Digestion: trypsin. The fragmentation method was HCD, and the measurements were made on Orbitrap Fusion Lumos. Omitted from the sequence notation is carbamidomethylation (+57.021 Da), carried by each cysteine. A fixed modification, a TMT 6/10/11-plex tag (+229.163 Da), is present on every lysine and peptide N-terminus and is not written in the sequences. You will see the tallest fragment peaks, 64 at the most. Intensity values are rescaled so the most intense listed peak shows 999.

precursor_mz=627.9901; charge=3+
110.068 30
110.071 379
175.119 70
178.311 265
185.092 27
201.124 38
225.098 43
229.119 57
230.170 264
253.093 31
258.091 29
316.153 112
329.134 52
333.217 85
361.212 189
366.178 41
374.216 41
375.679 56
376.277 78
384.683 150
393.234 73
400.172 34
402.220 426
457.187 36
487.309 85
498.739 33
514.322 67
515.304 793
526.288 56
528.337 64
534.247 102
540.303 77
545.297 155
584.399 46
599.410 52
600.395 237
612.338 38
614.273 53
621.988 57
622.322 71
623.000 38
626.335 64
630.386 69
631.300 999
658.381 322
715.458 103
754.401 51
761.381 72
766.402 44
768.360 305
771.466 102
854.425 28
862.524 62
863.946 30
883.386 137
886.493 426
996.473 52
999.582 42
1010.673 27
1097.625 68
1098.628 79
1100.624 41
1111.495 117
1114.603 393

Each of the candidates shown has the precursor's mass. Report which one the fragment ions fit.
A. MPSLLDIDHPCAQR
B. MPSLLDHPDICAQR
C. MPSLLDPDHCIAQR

Answer: A, MPSLLDIDHPCAQR.

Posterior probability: 99%
Explained peaks: Imm-H = 110.071, y1 = 175.119, internal-PS = 185.092, internal-SL = 201.124, internal-DH-CO = 225.098, internal-LD = 229.119, whole tag = 230.170, internal-DH = 253.093, internal-PC = 258.091, y5^2 = 316.153, a1 = 333.217, b1 = 361.212, internal-IDH = 366.178, y3 = 374.216, y6^2 = 384.683, internal-PCAQ = 457.187, y8^2 = 498.739, internal-PSLLD = 526.288, y4 = 534.247, b3 = 545.297, y5-NH3 = 614.273, precursor-H2O^3 = 621.988, precursor-H2O^3 M+1 = 622.322, b9^2 = 626.335, a4 = 630.386, y5 = 631.300, b4 = 658.381, y13^2 = 761.381, y6 = 768.360, b5 = 771.466, b13^2 = 854.425, y7 = 883.386, b6 = 886.493, y8 = 996.473, b7 = 999.582, y9 = 1111.495, b8 = 1114.603